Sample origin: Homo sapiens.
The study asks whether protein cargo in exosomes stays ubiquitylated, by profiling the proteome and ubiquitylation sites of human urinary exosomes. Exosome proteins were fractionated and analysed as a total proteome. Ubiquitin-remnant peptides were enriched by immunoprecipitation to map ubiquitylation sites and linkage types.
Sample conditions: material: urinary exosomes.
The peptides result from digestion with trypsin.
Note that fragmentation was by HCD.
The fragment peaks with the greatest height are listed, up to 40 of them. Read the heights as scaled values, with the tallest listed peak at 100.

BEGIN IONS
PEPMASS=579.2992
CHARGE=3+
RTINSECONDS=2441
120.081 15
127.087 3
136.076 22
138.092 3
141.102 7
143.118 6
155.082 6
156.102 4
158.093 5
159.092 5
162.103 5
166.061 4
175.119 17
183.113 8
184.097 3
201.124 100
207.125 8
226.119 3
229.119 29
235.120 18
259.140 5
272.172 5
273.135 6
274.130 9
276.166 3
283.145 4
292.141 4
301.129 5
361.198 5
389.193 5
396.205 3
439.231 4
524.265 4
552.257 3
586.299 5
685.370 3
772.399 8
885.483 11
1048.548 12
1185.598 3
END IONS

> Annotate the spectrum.
120.081 [imm. F] | 127.087 [internal PG-CO] | 136.076 [imm. Y] | 155.082 [internal PG] | 158.093 [y1-NH3] | 175.119 [y1] | 201.124 [a2] | 207.125 [internal PH-CO] | 226.119 [internal APG] | 229.119 [b2] | 235.120 [internal PH] | 259.140 [y2-NH3] | 273.135 [internal HY-CO] | 276.166 [y2] | 292.141 [internal GPH] | 301.129 [internal HY] | 389.193 [internal PGPH] | 439.231 [y3] | 552.257 [internal PGPHY] | 586.299 [y4] | 685.370 [y5] | 772.399 [y6] | 885.483 [y7] | 1048.548 [y8] | 1185.598 [y9]

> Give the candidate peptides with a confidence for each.
DLAPGPHYLSVFYTR, firm, 99%